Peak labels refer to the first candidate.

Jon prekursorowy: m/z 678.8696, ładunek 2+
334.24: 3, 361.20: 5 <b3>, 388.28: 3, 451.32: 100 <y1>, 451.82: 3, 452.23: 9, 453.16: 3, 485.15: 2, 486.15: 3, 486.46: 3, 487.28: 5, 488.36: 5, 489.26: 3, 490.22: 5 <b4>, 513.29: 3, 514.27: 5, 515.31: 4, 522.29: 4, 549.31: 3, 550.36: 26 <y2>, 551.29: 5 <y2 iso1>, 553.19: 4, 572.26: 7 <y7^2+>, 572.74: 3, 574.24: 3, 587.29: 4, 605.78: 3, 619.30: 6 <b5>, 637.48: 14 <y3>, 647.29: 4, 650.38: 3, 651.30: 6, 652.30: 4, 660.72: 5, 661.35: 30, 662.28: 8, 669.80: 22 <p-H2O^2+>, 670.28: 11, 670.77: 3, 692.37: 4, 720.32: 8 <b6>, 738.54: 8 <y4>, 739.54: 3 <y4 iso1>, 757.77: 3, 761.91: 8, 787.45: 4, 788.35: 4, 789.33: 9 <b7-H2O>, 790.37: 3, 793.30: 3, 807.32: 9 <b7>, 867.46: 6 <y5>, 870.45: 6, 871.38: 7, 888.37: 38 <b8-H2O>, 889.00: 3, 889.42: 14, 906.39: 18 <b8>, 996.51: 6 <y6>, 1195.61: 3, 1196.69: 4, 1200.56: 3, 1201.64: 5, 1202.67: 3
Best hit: NVFEETSVK(+304.21)
How sure: very high, 99%
Modifications: a TMTpro tag on K9
Formula: C54[13C]7H98N12[15N]2O20
Calculated mass: 1355.7257 Da
Precursor mass error: -0.8 ppm
Explained intensity: 57%
From protein: Epidermal growth factor receptor substrate 15 (EPS15, P42566)
Position in protein: 755-763
Observed mass: 1355.725 Da

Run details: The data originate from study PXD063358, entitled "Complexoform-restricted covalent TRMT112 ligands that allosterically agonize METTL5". Biological source: Homo sapiens. Experimental condition: strain: Ramos; material: cells; extract: streptavidin enrichment of probe-labelled proteins (protein-directed ABPP); method: TMT multiplex, MS3, Orbitrap; multiplexed conditions: DMSO or competitors FWG-1A, FWG-1B, FWG-2A, FWG-2B (50 µM, 3 h) followed by alkyne probes FWG-3A, FWG-3B, FWG-4A, FWG-4B (10 µM, 1 h); fraction: 04. The enzyme used for digestion was trypsin. Fragmented by CID. Expect fragment mass errors of up to 0.5 m/z.